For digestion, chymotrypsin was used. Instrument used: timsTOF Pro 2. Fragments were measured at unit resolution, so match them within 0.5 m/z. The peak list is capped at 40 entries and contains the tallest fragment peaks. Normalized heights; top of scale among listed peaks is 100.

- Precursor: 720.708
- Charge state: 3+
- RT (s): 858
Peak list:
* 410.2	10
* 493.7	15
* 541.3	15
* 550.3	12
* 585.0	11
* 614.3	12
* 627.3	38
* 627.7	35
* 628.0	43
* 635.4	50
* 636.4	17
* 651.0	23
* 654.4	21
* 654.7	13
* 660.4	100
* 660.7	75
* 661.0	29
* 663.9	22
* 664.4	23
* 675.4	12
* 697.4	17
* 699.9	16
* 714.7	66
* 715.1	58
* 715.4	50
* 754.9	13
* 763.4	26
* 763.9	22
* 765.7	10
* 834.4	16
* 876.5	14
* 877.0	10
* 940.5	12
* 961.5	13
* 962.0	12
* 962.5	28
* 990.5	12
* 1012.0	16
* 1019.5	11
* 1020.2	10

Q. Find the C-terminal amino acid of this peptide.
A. Tyrosine (Y).

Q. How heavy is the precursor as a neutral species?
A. Applying (m/z − 1.00728) × 3 yields 2159.102 Da.

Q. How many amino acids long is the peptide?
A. Number of residues: 19.

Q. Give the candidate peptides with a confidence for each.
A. HTVSGSKC(+57.02)EIKVAQPKEVY - 99%

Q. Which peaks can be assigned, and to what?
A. {"410.2": "y3", "493.7": "b9++", "541.3": "b10-H2O++ or a6", "550.3": "b10++", "614.3": "b11++", "627.3": "b17+++", "635.4": "y5", "636.4": "y5 iso1", "660.4": "b18+++", "663.9": "b12++", "675.4": "y18+++", "697.4": "b7", "714.7": "precursor-H2O+++", "763.4": "y6 or b14++", "834.4": "y7", "940.5": "b17++", "961.5": "y17++", "990.5": "b18++", "1012.0": "y18++"}

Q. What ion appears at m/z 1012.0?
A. The peak at m/z 1012.0 is the ion y18++, which here means the last 18 residues (TVSGSKCEIKVAQPKEVY), charge 2+.

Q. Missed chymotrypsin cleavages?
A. The peptide contains none.

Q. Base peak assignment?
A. The peak at m/z 660.4 is assigned to b18+++, which represents the first 18 residues (HTVSGSKCEIKVAQPKEV), charge 3+.